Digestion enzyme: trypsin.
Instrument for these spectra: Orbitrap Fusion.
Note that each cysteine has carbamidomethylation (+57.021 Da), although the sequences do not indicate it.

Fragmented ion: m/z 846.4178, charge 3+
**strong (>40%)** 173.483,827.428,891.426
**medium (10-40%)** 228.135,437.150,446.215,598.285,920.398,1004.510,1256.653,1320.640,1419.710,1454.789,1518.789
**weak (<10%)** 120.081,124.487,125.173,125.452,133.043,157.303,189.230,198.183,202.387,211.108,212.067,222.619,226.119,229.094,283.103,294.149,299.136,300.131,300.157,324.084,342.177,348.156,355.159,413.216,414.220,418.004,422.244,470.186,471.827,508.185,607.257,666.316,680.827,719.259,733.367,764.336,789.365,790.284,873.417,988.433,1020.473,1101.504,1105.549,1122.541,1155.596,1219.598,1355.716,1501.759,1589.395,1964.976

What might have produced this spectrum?
INNACFEAVVVTNTIPQEDKM[Oxidation]K - 0.99

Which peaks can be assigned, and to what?
  120.081 imm F
  133.043 imm C(cam)
  211.108 b2-17
  226.119 internal PQ
  228.135 b2
  229.094 internal NN
  294.149 y2
  300.131 internal NNA
  300.157 internal EAV
  342.177 b3
  348.156 internal FEA
  355.159 internal PQE
  413.216 b4
  414.220 y7-64^2
  422.244 y3
  437.150 internal CFE
  446.215 y7^2
  470.186 internal PQED
  508.185 internal ACFE
  598.285 internal PQEDK
  666.316 y5
  827.428 y7-64
  873.417 y7-18
  891.426 y7
  920.398 b8
  1004.510 y8
  1101.504 b10-17
  1105.549 y9
  1122.541 b20^2
  1155.596 y10-64
  1219.598 y10
  1256.653 y11-64
  1320.640 y11
  1355.716 y12-64
  1419.710 y12
  1454.789 y13-64
  1501.759 y13-17
  1518.789 y13
  1964.976 y17